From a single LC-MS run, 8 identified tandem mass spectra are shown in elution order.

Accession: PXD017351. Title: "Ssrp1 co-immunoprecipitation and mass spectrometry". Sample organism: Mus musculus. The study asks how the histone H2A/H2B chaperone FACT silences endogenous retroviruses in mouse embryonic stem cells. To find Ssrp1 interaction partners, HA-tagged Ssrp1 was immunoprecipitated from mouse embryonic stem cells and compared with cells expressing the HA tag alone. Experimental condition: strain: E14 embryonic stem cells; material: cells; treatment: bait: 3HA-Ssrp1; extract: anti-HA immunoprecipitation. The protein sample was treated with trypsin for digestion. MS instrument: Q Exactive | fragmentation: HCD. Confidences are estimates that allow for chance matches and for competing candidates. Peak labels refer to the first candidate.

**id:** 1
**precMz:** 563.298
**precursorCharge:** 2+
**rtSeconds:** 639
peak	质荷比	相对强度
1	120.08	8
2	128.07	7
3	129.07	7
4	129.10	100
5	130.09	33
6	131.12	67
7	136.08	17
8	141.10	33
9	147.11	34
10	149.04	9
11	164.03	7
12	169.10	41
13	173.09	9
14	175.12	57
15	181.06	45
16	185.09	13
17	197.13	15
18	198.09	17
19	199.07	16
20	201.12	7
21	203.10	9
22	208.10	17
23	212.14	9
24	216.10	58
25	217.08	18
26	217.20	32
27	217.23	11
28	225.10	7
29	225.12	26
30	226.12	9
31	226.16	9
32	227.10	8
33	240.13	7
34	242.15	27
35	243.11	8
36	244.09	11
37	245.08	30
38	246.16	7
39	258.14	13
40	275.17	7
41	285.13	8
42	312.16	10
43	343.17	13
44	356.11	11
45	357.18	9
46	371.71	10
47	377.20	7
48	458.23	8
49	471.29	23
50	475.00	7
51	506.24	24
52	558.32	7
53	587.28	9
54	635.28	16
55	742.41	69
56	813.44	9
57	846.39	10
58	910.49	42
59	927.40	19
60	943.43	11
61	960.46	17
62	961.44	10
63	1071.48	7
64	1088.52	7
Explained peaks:
147.11  y1 +K
275.17  y2 +Q
471.29  y4 +PV
558.32  y5 +S
742.41  y7 +PS
371.71  y7++
813.44  y8 +A
910.49  y9 +P
216.10  b2 +SQ
129.10  y1-H2O
130.09  y1-NH3
258.14  y2-NH3
198.09  b2-H2O
199.07  b2-NH3
Ranked matches:
1) SQPAPSSPVQK: 99%
Intensity explained: 36% | Precursor neutral mass: 1124.581 Da

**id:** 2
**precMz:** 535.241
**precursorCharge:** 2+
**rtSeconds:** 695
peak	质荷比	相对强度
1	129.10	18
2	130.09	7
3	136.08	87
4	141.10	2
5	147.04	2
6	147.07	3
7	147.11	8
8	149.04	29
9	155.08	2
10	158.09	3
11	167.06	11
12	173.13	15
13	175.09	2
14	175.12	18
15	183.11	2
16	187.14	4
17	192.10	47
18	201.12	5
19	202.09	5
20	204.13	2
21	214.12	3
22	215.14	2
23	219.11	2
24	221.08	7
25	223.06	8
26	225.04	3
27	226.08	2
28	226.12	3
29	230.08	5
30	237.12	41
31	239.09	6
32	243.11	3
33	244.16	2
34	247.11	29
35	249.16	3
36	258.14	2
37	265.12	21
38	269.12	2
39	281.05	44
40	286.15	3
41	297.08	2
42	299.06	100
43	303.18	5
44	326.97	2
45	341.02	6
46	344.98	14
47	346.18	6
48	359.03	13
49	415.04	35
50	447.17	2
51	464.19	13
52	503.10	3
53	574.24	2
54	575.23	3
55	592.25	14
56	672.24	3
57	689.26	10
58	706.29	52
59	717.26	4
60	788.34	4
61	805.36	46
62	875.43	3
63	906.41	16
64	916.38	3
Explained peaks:
175.12  y1 +R
303.18  y2 +Q
464.19  y3 +C[+58.0055]
592.25  y4 +Q
706.29  y5 +N
805.36  y6 +V
906.41  y7 +T
265.12  b2 +YT
158.09  y1-NH3
286.15  y2-NH3
447.17  y3-NH3
574.24  y4-H2O
575.23  y4-NH3
689.26  y5-NH3
788.34  y6-NH3
247.11  b2-H2O
346.18  b3-H2O
237.12  a2
173.13  TV-CO internal
183.11  TV-H2O internal
201.12  TV internal
214.12  VN internal
243.11  NQ internal
136.08  immonium Y
Ranked matches:
1) YTVNQC[+58.0055]QR: 90%
Protein: Ceruloplasmin (Cp, Q61147) | Precursor neutral mass: 1068.467 Da

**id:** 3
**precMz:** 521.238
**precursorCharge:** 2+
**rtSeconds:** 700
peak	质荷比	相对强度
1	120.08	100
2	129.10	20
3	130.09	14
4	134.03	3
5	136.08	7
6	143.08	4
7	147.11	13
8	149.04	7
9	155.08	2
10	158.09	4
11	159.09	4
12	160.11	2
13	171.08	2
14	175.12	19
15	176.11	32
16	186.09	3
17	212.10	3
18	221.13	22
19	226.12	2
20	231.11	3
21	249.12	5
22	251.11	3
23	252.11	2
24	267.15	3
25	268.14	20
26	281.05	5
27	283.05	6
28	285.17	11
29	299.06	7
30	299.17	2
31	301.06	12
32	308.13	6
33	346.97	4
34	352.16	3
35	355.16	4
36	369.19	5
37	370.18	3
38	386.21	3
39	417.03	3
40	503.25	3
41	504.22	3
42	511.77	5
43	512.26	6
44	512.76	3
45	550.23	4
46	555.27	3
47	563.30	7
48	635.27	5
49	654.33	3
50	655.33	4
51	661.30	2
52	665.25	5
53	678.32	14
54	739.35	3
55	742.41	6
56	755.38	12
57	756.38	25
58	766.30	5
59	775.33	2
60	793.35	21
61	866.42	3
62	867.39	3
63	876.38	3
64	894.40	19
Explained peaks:
147.11  y1 +K
308.13  y2 +C[+58.0055]
563.30  y4 +RV
678.32  y5 +D
793.35  y6 +D
894.40  y7 +T
249.12  b2 +FT
635.27  b5 +DDR
129.10  y1-H2O
130.09  y1-NH3
661.30  y5-NH3
775.33  y6-H2O
876.38  y7-H2O
231.11  b2-H2O
221.13  a2
120.08  immonium F
Ranked matches:
1) FTDDRVC[+58.0055]K: 90%
Protein: Putative RNA-binding protein Luc7-like 1 (Luc7l, Q9CYI4) | Precursor neutral mass: 1040.461 Da

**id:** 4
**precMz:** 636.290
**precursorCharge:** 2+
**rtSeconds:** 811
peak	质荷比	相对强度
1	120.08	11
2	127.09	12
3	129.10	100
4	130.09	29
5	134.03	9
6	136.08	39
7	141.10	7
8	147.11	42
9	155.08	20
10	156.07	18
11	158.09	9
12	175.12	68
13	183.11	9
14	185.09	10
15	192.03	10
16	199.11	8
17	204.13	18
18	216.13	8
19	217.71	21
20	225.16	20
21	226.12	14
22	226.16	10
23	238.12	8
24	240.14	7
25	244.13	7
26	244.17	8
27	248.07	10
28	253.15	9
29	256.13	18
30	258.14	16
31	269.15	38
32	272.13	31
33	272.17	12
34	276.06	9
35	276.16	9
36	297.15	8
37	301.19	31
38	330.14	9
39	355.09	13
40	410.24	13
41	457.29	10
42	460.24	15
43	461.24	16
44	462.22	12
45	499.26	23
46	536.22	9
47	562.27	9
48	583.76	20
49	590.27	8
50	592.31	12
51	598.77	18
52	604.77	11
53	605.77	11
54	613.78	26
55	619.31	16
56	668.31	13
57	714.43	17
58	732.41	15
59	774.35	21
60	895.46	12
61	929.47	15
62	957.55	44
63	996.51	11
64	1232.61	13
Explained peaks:
175.12  y1 +R
895.46  y7
996.51  y8 +T
276.06  b2 +NC[+58.0055]
158.09  y1-NH3
248.07  a2
136.08  immonium Y
Ranked matches:
1) NC[+58.0055]TYTQVQTR: 90%
Precursor neutral mass: 1270.565 Da

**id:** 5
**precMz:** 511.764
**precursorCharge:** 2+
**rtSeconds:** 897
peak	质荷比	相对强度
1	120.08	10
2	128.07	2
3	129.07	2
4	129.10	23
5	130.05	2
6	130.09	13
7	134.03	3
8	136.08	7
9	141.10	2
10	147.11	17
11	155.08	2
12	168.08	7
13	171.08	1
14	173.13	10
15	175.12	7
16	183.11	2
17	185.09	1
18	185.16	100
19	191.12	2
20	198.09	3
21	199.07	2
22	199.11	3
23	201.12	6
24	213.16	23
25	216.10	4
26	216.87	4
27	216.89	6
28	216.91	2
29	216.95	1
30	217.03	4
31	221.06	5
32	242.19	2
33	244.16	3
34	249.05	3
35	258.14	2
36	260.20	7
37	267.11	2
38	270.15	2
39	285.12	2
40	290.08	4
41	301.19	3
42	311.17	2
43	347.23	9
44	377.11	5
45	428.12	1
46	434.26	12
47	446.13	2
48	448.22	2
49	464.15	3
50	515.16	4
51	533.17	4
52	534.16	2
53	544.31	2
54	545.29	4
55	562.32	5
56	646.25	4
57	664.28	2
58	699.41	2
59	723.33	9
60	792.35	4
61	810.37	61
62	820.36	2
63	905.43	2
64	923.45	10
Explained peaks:
147.11  y1 +K
260.20  y2 +L
347.23  y3 +S
434.26  y4 +S
562.32  y5 +Q
723.33  y6 +C[+58.0055]
810.37  y7 +S
923.45  y8 +L
213.16  b2 +VL
129.10  y1-H2O
130.09  y1-NH3
242.19  y2-H2O
544.31  y5-H2O
545.29  y5-NH3
792.35  y7-H2O
905.43  y8-H2O
185.16  a2
173.13  LS-CO internal
183.11  LS-H2O internal
198.09  QS-H2O internal
201.12  LS internal
216.10  QS internal
221.06  SC[+58.0055]-CO internal
249.05  SC[+58.0055] internal
290.08  C[+58.0055]Q internal
377.11  SC[+58.0055]Q internal
464.15  SC[+58.0055]QS internal
Ranked matches:
1) VLSC[+58.0055]QSSLK: 90%
Protein: Sal-like protein 4 (Sall4, Q8BX22) | Precursor neutral mass: 1021.513 Da

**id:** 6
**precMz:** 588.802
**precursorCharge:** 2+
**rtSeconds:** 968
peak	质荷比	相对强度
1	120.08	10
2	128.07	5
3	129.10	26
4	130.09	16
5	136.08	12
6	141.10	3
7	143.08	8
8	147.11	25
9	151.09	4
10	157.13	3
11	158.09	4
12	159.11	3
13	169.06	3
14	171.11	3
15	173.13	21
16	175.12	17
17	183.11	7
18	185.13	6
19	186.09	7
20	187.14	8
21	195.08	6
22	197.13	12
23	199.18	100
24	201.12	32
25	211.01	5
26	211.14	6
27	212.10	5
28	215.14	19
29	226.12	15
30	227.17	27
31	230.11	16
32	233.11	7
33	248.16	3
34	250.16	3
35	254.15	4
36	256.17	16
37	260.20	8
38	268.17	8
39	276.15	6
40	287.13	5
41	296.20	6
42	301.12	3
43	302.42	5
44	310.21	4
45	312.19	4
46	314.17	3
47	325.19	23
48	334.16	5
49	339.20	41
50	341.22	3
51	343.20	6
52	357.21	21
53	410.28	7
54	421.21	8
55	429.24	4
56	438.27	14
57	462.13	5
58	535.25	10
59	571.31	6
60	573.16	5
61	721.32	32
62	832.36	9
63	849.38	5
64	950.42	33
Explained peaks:
147.11  y1 +K
260.20  y2 +I
421.21  y3 +C[+58.0055]
535.25  y4 +N
721.32  y6 +GE
849.38  y7 +Q
950.42  y8 +T
227.17  b2 +LI
129.10  y1-H2O
130.09  y1-NH3
310.21  b3-H2O
438.27  b4-H2O
199.18  a2
301.12  GEN internal
325.19  ITQ-H2O internal
343.20  ITQ internal
462.13  GENC[+58.0055] internal
Ranked matches:
1) LITQGENC[+58.0055]IK: 90%
Protein: Complement C3 (C3, P01027) | Precursor neutral mass: 1175.589 Da

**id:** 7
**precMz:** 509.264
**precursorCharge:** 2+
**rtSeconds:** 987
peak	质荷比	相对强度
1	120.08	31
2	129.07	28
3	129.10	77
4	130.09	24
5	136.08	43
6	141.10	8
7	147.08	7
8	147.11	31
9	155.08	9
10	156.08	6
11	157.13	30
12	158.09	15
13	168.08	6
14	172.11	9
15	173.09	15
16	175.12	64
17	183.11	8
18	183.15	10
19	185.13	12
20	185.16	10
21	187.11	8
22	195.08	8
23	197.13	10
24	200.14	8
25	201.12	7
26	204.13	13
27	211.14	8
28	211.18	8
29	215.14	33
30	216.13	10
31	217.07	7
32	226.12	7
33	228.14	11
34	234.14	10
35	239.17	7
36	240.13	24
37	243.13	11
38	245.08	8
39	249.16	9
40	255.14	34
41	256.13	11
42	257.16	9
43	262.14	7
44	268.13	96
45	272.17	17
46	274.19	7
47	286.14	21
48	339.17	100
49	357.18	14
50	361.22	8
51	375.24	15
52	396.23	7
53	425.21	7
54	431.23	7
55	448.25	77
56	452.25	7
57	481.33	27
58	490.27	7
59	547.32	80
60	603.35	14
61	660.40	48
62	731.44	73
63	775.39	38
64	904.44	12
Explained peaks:
175.12  y1 +R
274.19  y2 +V
375.24  y3 +T
490.27  y4 +D
603.35  y5 +L
775.39  y7 +GD
904.44  y8 +E
243.13  b2 +LE
158.09  y1-NH3
257.16  y2-NH3
215.14  a2
Ranked matches:
1) LEGDLDTVR: 99%
Intensity explained: 16% | Protein: Centrobin (Cntrob, Q8CB62) | Precursor neutral mass: 1016.513 Da

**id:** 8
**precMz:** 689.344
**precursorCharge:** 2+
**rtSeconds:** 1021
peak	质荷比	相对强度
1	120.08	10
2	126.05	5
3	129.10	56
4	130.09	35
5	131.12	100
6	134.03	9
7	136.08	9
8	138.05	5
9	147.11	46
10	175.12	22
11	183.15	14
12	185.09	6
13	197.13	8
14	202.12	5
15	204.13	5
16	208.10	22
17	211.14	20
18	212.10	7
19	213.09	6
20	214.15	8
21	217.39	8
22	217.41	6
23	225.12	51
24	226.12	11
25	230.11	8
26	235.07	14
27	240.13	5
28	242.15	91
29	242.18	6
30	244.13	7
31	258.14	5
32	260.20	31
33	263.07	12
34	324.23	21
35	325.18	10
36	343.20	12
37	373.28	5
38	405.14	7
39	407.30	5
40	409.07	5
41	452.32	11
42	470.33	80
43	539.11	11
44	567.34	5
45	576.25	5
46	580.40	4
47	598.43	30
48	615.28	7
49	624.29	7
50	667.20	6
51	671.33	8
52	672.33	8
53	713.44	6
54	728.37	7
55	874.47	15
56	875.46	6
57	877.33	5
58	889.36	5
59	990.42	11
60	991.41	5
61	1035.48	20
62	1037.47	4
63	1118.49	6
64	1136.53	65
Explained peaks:
147.11  y1 +K
260.20  y2 +L
373.28  y3 +L
470.33  y4 +P
598.43  y5 +K
874.47  y7 +C[+58.0055]D
1035.48  y8 +C[+58.0055]
1136.53  y9 +T
242.15  b2 +LQ
343.20  b3 +T
129.10  y1-H2O
130.09  y1-NH3
452.32  y4-H2O
624.29  y10-NH3++
225.12  b2-NH3
325.18  b3-H2O
214.15  a2
183.15  PL-CO internal
202.12  QT-CO internal
211.14  PL internal
212.10  QT-H2O internal
230.11  QT internal
235.07  TC[+58.0055]-CO internal
244.13  DK internal
263.07  TC[+58.0055] internal
324.23  PLL internal
405.14  C[+58.0055]DK internal
539.11  TC[+58.0055]C[+58.0055]D internal
Ranked matches:
1) LQTC[+58.0055]C[+58.0055]DKPLLK: 90%
Protein: Albumin (Alb, P07724) | Precursor neutral mass: 1376.673 Da